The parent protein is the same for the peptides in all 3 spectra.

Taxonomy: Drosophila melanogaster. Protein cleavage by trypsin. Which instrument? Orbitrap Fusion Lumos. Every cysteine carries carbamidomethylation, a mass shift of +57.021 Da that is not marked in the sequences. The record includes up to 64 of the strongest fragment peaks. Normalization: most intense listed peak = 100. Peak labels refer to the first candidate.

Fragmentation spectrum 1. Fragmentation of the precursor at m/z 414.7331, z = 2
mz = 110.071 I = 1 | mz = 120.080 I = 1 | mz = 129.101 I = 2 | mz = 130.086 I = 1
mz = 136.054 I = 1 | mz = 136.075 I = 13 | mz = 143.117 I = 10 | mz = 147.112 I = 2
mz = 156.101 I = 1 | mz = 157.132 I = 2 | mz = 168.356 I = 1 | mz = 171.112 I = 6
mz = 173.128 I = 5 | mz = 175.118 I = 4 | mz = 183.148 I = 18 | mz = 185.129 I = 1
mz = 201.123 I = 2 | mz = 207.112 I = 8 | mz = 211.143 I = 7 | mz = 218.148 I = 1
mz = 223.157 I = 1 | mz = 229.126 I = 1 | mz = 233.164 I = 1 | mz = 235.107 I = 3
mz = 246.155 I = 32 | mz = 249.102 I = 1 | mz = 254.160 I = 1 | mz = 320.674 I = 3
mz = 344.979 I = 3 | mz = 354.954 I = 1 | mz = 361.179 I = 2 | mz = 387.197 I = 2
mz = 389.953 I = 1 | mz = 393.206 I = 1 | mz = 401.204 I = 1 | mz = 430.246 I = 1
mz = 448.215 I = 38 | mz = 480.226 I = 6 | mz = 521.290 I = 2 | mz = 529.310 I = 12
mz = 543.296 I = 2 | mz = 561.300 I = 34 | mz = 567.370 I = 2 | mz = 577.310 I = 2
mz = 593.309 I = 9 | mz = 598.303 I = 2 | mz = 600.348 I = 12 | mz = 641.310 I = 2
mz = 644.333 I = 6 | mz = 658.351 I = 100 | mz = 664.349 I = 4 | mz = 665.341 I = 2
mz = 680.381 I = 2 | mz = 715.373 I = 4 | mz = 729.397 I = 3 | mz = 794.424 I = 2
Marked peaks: 175.118 y1 +R | 246.155 y2 +A | 361.179 y3 +D | 448.215 y4 +S | 561.300 y5 +L | 658.351 y6 +P | 729.397 y7 +A | 171.112 b2 +VA | 229.126 y2-NH3 | 543.296 y5-H2O | 320.674 y6-H2O 2+ | 143.117 a2 | 173.128 internal LS-CO | 183.148 internal PL-CO | 201.123 internal LS | 211.143 internal PL
Candidate sequences:
#1 VAPLSDAR, 0.99

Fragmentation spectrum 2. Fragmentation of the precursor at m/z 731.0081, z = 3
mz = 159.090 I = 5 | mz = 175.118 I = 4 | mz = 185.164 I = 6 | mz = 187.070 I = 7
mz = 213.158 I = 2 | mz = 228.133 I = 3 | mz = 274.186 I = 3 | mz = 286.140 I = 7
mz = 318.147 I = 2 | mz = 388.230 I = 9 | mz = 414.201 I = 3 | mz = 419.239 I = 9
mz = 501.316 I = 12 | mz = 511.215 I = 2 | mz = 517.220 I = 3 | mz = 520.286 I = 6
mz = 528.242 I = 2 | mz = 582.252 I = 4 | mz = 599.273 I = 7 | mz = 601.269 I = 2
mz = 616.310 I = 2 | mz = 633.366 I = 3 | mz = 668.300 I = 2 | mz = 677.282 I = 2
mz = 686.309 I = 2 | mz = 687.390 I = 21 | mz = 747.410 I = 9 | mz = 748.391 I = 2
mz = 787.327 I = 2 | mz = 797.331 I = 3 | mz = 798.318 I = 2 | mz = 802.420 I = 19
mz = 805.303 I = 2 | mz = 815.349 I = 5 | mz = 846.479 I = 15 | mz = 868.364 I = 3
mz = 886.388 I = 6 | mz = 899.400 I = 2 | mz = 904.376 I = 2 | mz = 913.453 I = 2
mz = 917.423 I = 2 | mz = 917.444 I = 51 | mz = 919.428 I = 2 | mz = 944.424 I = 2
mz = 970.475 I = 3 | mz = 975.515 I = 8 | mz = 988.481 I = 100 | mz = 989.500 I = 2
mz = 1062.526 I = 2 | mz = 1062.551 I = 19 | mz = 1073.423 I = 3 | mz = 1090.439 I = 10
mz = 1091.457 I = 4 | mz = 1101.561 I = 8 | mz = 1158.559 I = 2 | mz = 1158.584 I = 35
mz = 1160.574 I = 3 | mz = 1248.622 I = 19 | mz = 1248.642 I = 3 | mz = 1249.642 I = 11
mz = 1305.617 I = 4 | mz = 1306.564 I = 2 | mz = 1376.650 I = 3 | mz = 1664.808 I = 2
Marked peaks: 175.118 y1 +R | 274.186 y2 +V | 388.230 y3 +N | 501.316 y4 +L | 687.390 y5 +W | 802.420 y6 +D | 917.444 y7 +D | 988.481 y8 +A | 1101.561 y9 +L | 1158.584 y10 +G | 1305.617 y11 +M[+15.9949] | 1376.650 y12 +A | 187.070 b2 +DA | 286.140 b3 +V | 414.201 b4 +Q | 528.242 b5 +N | 599.273 b6 +A | 686.309 b7 +S | 815.349 b8 +E | 886.388 b9 +A | 1090.439 b11 +M[+15.9949]G | 970.475 y8-H2O | 944.424 y17-H2O 2+ | 511.215 b5-NH3 | 582.252 b6-NH3 | 668.300 b7-H2O | 797.331 b8-H2O | 798.318 b8-NH3 | 868.364 b9-H2O | 1073.423 b11-NH3 | 228.133 internal VQ | 318.147 internal M[+15.9949]GL | 159.090 imm(W)
Candidate sequences:
#1 DAVQNASEAM[+15.9949]GLADDWLNVR, 0.99
Probably co-isolated: IVWSEVNLTPFR [z=2] - 213.158 b2 | 419.239 y3 | 520.286 y4 | 633.366 y5 | 747.410 y6 | 846.479 y7 | 975.515 y8 | 1062.551 y9

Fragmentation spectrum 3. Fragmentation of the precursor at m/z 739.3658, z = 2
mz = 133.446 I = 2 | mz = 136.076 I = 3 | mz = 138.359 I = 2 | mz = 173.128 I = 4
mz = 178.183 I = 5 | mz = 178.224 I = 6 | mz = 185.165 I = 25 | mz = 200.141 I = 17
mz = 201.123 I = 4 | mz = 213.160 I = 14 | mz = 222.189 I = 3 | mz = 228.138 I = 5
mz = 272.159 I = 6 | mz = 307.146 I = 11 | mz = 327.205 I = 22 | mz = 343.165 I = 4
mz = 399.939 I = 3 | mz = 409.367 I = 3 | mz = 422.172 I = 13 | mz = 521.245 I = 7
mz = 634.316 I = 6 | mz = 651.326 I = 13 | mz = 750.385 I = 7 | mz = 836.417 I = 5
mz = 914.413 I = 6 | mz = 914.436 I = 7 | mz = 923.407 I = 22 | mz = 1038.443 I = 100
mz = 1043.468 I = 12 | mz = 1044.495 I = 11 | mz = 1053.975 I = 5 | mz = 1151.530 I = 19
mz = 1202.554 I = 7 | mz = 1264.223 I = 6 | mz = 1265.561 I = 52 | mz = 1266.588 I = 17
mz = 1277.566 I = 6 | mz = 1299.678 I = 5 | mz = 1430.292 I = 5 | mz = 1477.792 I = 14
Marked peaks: 307.146 y2 +CK | 422.172 y3 +D | 521.245 y4 +V | 634.316 y5 +I | 923.407 y8 +SSD | 1038.443 y9 +D | 1151.530 y10 +I | 1265.561 y11 +N | 213.160 b2 +IV | 327.205 b3 +N | 185.165 a2 | 343.165 internal NID
Candidate sequences:
#1 IVNIDSSDIVDCK, 0.99

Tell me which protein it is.
Filamin-A (cher, Q9VEN1).